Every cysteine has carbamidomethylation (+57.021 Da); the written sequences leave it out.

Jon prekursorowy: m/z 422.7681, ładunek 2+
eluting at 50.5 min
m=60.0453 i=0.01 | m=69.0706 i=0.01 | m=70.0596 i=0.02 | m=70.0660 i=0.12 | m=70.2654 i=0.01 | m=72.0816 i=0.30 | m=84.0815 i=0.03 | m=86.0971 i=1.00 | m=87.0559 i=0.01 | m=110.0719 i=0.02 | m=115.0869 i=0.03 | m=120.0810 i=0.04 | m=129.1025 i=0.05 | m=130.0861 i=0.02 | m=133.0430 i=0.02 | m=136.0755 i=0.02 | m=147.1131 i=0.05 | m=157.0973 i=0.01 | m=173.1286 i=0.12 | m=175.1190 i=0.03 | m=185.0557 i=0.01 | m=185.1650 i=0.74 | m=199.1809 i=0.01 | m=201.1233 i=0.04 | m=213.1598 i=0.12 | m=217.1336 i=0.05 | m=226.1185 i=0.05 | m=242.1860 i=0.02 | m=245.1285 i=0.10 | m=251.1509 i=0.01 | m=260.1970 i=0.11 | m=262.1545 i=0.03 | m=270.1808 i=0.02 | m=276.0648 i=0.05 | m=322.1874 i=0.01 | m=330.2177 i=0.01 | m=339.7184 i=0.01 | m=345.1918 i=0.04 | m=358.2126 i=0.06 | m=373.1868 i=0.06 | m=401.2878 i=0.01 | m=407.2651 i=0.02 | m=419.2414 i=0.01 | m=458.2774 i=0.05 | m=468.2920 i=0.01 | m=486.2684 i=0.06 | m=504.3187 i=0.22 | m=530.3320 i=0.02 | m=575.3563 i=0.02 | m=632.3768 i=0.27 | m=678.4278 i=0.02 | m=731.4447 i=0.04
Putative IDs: {"LVGAPFLK": "very high"}
Mods: none | Chemical formula: C42H69N9O9 | Error: -0.2 ppm | Explained intensity: 83% | Bond coverage: 7 of 7 | Neutral mass: 843.522 Da
Marked peaks:
m=60.0453 i=0.01 ? | m=69.0706 i=0.01 ? | m=70.0596 i=0.02 ? | m=70.0660 i=0.12 immonium P | m=70.2654 i=0.01 ? | m=72.0816 i=0.30 immonium V | m=84.0815 i=0.03 immonium K-NH3 | m=86.0971 i=1.00 immonium L/I | m=87.0559 i=0.01 ? | m=110.0719 i=0.02 ? | m=115.0869 i=0.03 ? | m=120.0810 i=0.04 immonium F | m=129.1025 i=0.05 y(1)-H2O | m=130.0861 i=0.02 y(1)-NH3 | m=133.0430 i=0.02 ? | m=136.0755 i=0.02 ? | m=147.1131 i=0.05 y(1) | m=157.0973 i=0.01 internal-VG | m=173.1286 i=0.12 ? | m=175.1190 i=0.03 ? | m=185.0557 i=0.01 ? | m=185.1650 i=0.74 a(2) | m=199.1809 i=0.01 ? | m=201.1233 i=0.04 ? | m=213.1598 i=0.12 b(2) | m=217.1336 i=0.05 internal-PF-CO | m=226.1185 i=0.05 internal-GAP | m=242.1860 i=0.02 a(3) | m=245.1285 i=0.10 internal-PF | m=251.1509 i=0.01 ? | m=260.1970 i=0.11 y(2) | m=262.1545 i=0.03 ? | m=270.1808 i=0.02 b(3) | m=276.0648 i=0.05 ? | m=322.1874 i=0.01 ? | m=330.2177 i=0.01 ? | m=339.7184 i=0.01 ? | m=345.1918 i=0.04 ? | m=358.2126 i=0.06 internal-PFL | m=373.1868 i=0.06 internal-GAPF | m=401.2878 i=0.01 ? | m=407.2651 i=0.02 y(3) | m=419.2414 i=0.01 ? | m=458.2774 i=0.05 ? | m=468.2920 i=0.01 ? | m=486.2684 i=0.06 ? | m=504.3187 i=0.22 y(4) | m=530.3320 i=0.02 ? | m=575.3563 i=0.02 y(5) | m=632.3768 i=0.27 y(6) | m=678.4278 i=0.02 ? | m=731.4447 i=0.04 y(7)

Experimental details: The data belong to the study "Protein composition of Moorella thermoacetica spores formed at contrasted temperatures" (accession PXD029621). Sample species: Moorella thermoacetica ATCC 39073. Experimental condition: strain: ATCC 39073; material: spores; treatment: sporulation at 55 °C; medium: meat liver agar; extract: total spore protein extract. Protein cleavage by trypsin. The measurements used Exactive Plus as the mass spectrometer and HCD for fragmentation.